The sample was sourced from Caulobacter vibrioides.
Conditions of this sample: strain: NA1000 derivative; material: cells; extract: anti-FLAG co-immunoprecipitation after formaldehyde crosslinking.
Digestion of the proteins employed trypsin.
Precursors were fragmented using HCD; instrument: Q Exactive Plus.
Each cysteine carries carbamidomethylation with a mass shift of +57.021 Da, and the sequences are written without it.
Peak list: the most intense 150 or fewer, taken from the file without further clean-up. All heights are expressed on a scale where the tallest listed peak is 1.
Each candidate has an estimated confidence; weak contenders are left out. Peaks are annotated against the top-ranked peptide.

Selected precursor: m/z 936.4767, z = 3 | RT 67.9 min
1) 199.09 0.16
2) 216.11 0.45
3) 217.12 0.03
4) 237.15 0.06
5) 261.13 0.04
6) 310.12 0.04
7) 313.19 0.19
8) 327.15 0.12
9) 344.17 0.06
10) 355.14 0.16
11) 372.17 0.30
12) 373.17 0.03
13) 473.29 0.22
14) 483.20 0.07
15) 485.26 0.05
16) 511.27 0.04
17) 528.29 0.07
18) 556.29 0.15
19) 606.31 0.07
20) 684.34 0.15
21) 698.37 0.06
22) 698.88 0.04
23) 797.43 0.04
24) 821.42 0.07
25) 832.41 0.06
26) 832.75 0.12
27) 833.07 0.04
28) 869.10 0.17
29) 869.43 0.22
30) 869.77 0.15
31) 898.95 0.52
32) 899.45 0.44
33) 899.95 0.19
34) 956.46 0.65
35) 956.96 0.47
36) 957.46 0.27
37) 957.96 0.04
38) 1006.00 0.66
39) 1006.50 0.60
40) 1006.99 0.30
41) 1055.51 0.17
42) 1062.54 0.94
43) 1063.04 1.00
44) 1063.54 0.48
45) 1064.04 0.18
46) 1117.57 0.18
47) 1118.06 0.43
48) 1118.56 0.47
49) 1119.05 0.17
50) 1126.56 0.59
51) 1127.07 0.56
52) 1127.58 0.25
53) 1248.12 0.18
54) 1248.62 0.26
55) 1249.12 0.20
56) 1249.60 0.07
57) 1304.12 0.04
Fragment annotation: -
Peptide matches: none found
Precursor neutral mass: 2806.408 Da